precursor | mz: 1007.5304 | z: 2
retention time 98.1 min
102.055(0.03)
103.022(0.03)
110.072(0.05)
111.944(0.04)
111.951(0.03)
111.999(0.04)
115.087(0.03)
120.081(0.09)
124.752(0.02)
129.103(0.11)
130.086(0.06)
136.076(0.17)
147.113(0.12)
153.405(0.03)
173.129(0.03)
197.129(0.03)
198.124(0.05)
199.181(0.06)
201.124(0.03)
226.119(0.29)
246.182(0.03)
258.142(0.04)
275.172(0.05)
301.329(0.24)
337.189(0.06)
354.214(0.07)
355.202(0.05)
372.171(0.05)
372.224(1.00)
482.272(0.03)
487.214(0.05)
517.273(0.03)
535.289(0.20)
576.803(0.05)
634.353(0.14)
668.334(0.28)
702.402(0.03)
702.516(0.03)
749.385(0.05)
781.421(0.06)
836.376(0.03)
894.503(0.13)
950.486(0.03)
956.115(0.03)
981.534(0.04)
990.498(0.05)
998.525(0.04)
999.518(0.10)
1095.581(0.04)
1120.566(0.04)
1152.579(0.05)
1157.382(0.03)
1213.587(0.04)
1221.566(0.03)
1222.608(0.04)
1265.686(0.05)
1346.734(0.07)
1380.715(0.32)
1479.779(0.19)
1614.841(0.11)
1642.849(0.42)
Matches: {"(pyro)-QRITADLLSNGIDVYPQK": "99%"}
Calculated monoisotopic mass: 2013.0531 Da
Precursor mass error: -3.4 ppm
Explained intensity: 76%
Bonds covered: 13 of 17
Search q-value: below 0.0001
Protein: Septin-9 (Septin9, Q80UG5)
Protein's organism: Mus musculus
Measured neutral mass: 2013.046 Da
Stretches of unproven order: Q1-T4, A5-D6
Identified fragments: 147.113 y1, 275.172 y2, 372.224 y3, 535.289 y4, 634.353 y5, 749.385 y6, 517.273 y9(2+), 1120.566 y10, 1346.734 y12, 482.272 b4, 668.334 b6, 781.421 b7, 894.503 b8, 981.534 b9, 1095.581 b10, 576.803 b11(2+), 1265.686 b12, 1380.715 b13, 1479.779 b14, 1642.849 b15, 129.103 y1-H2O, 130.086 y1-NH3, 258.142 y2-NH3, 354.214 y3-H2O, 355.202 y3-NH3, 1614.841 a15, 998.525 parent-H2O(2+), 173.129 internal LS-CO, 198.124 internal PQ-CO, 201.124 internal LS, 226.119 internal PQ, 136.076 imm. Y

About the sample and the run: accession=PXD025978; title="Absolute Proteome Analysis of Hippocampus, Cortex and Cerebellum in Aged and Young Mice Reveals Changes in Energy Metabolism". The origin of the sample is Mus musculus. Experimental condition: strain: C57BL/10J; extract: SDS lysate, MED FASP LysC and trypsin digest. Enzymatic digestion was performed using trypsin. Instrument: Q Exactive HF; fragmentation: HCD.